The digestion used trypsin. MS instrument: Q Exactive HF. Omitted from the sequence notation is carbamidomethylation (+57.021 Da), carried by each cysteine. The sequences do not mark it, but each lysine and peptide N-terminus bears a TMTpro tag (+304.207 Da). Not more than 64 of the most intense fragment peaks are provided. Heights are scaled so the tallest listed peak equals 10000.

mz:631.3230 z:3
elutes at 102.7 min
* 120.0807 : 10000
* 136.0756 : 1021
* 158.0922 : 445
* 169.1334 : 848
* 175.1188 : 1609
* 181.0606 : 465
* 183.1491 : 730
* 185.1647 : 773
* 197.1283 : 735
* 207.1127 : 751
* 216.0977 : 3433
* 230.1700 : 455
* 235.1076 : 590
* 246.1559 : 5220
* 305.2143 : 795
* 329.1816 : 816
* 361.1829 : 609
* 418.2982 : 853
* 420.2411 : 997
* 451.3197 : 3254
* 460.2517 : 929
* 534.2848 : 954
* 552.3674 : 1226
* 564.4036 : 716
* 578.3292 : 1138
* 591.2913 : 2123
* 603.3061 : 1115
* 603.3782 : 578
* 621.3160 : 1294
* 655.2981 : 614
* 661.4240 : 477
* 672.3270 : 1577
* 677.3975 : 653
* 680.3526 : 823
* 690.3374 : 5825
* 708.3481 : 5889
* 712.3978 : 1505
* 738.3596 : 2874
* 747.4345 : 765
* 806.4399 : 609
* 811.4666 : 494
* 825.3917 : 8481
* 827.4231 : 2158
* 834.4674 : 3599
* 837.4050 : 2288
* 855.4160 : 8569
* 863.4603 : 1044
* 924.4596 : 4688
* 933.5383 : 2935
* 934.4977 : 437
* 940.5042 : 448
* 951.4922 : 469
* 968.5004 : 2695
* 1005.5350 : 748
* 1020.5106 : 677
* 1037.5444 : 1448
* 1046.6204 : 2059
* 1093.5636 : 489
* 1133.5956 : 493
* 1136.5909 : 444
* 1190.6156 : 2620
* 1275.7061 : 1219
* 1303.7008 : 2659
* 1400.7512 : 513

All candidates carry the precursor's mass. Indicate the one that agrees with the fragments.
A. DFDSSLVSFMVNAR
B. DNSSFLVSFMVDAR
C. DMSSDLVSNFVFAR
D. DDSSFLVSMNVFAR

Candidate B: DNSSFLVSFMVDAR. Matched fragment ions of the b and y series: 3 for A, 15 for B, 3 for C and 3 for D.

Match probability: 99%
What each peak is: 175.1188 [y1] | 246.1559 [y2] | 361.1829 [y3] | 460.2517 [y4] | 591.2913 [y5] | 738.3596 [y6] | 825.3917 [y7] | 924.4596 [y8] | 1037.5444 [y9] | 420.2411 [b1] | 534.2848 [b2] | 621.3160 [b3] | 708.3481 [b4] | 855.4160 [b5] | 968.5004 [b6] | 158.0922 [y1-NH3] | 1020.5106 [y9-NH3] | 603.3061 [b3-H2O] | 690.3374 [b4-H2O] | 837.4050 [b5-H2O] | 1136.5909 [b8-H2O] | 680.3526 [a4] | 827.4231 [a5] | 940.5042 [a6] | 207.1127 [int. SF-CO] | 235.1076 [int. SF] | 120.0807 [imm(F)] | 305.2143 [whole tag]